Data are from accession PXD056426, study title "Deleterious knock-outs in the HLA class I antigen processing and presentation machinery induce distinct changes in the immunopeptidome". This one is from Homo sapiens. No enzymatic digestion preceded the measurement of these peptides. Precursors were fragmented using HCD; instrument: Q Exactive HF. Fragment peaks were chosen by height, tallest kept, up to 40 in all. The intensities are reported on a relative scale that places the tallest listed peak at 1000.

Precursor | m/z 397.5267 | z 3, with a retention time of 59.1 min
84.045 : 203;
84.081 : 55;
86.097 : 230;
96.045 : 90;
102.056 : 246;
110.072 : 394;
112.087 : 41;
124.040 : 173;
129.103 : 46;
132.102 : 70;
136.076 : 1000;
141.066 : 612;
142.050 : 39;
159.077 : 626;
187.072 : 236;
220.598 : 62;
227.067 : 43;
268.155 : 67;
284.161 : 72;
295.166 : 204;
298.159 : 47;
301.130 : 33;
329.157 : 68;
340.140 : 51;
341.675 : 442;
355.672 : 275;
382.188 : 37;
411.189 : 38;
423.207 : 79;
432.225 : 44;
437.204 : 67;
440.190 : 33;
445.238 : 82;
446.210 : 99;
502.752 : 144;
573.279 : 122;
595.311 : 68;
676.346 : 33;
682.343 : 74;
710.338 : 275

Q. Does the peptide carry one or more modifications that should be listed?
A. Nope.

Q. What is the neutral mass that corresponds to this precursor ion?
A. 1189.558 Da; that is (m/z − 1.00728) times 3.

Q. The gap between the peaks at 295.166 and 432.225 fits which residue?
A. That is a gap of 137.059, so it matches histidine (H) (residue mass 137.059).

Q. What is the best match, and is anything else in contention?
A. GEDGRPFHYL
How sure: 99%

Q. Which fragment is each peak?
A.
132.10,y1+
295.17,y2+
432.23,y3+
676.35,y5+
445.24,y7++
502.75,y8++
187.07,b2+
440.19,b8-NH3++
159.08,a2+
301.13,internal HY
329.16,internal DGR
382.19,internal PFH
84.05,immonium E-H2O
86.10,immonium L/I
102.06,immonium E
110.07,immonium H
112.09,immonium R-NH3
136.08,immonium Y